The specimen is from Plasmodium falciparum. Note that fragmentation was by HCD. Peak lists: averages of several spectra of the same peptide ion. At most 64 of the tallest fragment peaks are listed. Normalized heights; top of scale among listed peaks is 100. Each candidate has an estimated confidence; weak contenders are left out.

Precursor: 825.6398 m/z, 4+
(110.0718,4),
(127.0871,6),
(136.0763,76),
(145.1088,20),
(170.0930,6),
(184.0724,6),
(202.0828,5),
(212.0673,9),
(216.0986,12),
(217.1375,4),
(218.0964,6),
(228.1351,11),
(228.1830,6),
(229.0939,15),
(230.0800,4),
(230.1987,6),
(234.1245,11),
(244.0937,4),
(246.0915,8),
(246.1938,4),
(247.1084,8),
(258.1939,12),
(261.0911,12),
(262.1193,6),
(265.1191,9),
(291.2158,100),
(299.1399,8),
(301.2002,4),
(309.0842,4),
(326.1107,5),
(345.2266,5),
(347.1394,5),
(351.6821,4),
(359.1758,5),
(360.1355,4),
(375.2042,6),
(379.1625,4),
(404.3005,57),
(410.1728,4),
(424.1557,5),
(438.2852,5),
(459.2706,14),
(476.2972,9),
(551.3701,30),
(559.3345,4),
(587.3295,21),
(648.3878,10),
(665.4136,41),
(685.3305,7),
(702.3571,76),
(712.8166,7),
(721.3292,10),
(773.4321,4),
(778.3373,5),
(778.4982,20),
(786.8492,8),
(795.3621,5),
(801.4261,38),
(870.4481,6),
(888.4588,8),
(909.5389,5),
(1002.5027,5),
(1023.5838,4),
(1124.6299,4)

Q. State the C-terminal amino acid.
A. Lysine, written K.

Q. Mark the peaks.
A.
m/z 291.2158: y1
m/z 136.0763: imm Y
m/z 702.3571: b5
m/z 404.3005: y2
m/z 665.4136: y4
m/z 801.4261: b6
m/z 551.3701: y3
m/z 587.3295: b4
m/z 145.1088: tag ion
m/z 778.4982: y5
m/z 229.0939: int(NN)
m/z 459.2706: b3
m/z 216.0986: int(TN)
m/z 258.1939: b1
m/z 261.0911: int(ME)
m/z 228.1351: int(LN)
m/z 234.1245: int(NF-CO)
m/z 648.3878: y4-NH3
m/z 265.1191: int(YT)
m/z 888.4588: b7
m/z 246.0915: int(NM)
m/z 247.1084: int(YT-H2O)
m/z 685.3305: b5-NH3
m/z 230.1987: a1
m/z 184.0724: int(SN-H2O)
m/z 262.1193: int(NF)
m/z 870.4481: b7-H2O
m/z 375.2042: int(LNF)
m/z 218.0964: int(NM-CO)
m/z 345.2266: b2
m/z 202.0828: int(SN)
m/z 359.1758: int(NML)
m/z 909.5389: y6
m/z 347.1394: int(TNM)
m/z 424.1557: int(MEY)
m/z 1002.5027: b8
m/z 1023.5838: y7
m/z 773.4321: a6
m/z 360.1355: int(NNM)
m/z 559.3345: a4
m/z 1124.6299: y8
m/z 379.1625: int(YTN)
m/z 244.0937: int(QD)

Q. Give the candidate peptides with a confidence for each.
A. [+144.1021]-ISNQDVSNNNNNMMEYYTNMLNFLK[+144.1021]
Conf.: 99%